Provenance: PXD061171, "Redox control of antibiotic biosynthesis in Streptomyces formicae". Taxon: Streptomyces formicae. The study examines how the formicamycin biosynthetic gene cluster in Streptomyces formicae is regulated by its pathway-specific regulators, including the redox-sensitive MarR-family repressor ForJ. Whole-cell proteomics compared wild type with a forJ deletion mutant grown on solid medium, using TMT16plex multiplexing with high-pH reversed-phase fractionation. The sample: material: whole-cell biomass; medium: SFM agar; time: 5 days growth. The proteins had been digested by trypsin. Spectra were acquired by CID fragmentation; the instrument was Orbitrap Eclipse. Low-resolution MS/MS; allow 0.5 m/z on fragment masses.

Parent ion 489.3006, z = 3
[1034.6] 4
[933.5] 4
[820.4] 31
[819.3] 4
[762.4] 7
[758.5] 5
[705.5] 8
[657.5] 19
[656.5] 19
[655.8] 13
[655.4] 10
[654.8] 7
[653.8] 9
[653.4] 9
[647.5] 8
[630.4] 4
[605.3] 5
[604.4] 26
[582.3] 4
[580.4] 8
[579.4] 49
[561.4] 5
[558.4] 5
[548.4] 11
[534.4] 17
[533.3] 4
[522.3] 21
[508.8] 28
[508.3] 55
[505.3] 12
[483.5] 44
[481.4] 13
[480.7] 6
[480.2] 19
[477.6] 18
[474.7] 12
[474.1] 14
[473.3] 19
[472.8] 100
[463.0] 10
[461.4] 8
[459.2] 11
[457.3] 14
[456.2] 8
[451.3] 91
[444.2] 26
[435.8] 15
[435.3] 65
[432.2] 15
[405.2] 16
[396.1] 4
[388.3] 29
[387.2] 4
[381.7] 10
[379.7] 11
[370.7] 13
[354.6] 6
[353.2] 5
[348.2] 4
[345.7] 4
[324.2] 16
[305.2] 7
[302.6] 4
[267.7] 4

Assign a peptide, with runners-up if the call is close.
(tmtpro)-GPVVTEGAK(tmtpro) 0.99

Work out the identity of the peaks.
{"451.3": "y1+", "522.3": "y2+", "579.4": "y3+", "354.6": "y4++", "405.2": "y5++", "459.2": "b2+", "558.4": "b3+", "758.5": "b5+", "379.7": "b5++", "444.2": "b6++", "472.8": "b7++", "508.3": "b8++", "505.3": "y2-NH3+", "561.4": "y3-H2O+", "435.3": "b6-H2O++", "483.5": "precursor-H2O+++", "580.4": "y3+ 13C"}